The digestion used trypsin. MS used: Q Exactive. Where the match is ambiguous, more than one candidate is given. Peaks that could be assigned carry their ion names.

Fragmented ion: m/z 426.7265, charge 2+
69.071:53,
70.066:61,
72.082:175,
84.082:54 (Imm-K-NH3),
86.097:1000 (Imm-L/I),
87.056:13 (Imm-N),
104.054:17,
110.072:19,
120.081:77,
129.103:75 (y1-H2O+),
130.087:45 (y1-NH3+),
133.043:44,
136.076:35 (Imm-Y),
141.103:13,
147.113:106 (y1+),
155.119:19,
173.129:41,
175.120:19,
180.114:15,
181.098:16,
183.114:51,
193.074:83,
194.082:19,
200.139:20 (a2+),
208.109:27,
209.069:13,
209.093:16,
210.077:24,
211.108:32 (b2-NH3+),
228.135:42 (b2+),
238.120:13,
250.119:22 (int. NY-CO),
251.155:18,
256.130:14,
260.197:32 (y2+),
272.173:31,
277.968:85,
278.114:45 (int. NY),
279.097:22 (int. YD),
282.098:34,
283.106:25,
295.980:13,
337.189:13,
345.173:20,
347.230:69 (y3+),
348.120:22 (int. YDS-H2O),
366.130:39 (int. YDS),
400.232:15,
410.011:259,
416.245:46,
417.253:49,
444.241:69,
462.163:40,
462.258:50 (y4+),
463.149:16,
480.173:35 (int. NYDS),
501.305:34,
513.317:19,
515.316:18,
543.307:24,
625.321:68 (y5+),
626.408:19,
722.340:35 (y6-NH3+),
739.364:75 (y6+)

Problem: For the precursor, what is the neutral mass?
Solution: Neutral mass = 2 × (m/z − 1.00728) = 851.438 Da.

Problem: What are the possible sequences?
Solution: INYDSIK
ID confidence: 99%

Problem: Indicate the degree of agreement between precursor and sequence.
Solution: The expected m/z is 426.7267, making the error -0.5 ppm.